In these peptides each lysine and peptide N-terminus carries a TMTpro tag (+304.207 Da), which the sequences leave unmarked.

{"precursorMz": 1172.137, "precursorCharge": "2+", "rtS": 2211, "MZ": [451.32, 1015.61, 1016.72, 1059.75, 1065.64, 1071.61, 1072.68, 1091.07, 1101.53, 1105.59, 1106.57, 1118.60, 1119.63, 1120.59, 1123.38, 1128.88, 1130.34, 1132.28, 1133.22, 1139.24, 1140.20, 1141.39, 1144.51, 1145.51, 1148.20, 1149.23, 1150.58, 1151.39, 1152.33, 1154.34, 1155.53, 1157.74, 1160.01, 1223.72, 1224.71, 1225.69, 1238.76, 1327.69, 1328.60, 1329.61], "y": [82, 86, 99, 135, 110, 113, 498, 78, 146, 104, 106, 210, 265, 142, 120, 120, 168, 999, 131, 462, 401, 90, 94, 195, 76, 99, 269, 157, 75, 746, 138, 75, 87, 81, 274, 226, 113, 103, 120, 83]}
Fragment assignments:
y10: 1105.59
b10: 1238.76
Rank 1: PTPGSRLGAPENSGISTLER - outside chance; LSEENIDSSAGNGVLTK picked at isotope +1 - outside chance; LSEENIDSSAGN(+0.98)GVLTK - outside chance
Precursor neutral mass: 2342.259 Da

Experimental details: The sample was obtained from Homo sapiens. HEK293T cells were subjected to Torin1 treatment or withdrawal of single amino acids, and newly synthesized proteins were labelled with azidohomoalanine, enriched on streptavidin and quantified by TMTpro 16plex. The sample: strain: HEK293T; material: cultured cells; extract: AHA-labelled newly synthesized proteins, streptavidin enrichment. Digestion was done with trypsin. Data were collected with CID fragmentation on Orbitrap Fusion Lumos. Expect fragment mass errors of up to 0.5 m/z.